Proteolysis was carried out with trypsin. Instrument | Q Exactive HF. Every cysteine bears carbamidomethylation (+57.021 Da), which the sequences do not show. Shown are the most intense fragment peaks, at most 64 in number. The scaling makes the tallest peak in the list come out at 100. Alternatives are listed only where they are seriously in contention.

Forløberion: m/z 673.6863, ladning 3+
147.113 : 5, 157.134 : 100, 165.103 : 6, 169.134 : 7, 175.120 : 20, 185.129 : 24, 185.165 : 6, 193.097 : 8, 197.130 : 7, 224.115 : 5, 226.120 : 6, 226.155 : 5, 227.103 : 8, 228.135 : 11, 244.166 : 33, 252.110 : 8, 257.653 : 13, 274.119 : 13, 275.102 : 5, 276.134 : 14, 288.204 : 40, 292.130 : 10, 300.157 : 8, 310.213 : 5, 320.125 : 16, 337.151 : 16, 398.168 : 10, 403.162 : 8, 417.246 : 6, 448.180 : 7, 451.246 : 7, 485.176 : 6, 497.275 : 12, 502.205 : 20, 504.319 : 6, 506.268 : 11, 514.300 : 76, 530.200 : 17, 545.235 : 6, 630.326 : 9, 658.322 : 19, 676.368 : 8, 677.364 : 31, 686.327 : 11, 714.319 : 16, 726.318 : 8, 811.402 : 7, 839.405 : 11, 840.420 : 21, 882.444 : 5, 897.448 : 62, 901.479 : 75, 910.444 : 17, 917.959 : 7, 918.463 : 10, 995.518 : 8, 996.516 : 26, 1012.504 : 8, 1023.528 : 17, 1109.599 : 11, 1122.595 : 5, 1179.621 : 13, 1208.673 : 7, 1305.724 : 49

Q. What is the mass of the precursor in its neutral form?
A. Using (m/z − 1.00728) × 3, the mass is 2018.037 Da.

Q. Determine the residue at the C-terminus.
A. R = arginine.

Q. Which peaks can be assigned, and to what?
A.
y1 +R	175.120
y2 +L	288.204
y3 +E	417.246
y4 +P	514.300
y4++	257.653
y5 +Y	677.364
y6 +Y	840.420
y7 +G	897.448
y8 +V	996.516
y9 +L	1109.599
y10 +V	1208.673
y11 +P	1305.724
y15++	917.959
b2 +AI	185.129
b3 +D	300.157
b6 +YNH	714.319
b8 +PV	910.444
b9 +L	1023.528
b10 +V	1122.595
b11 +G	1179.621
y4-NH3	497.275
a2	157.134
a6	686.327
a8	882.444
internal PV-CO	169.134
internal PV	197.130
internal NH-CO	224.115
internal PE	227.103
internal NH	252.110
internal PVL	310.213
internal DYNH	530.200
y15++ iso1	918.463

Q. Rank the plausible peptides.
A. AIDYNHPVLVGYYPELR
Confidence in the match: very high, 99%
Other candidates: none found

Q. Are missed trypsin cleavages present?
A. Missed sites: 0.

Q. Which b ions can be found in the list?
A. b2, b3, b6, b8, b9, b10 and b11.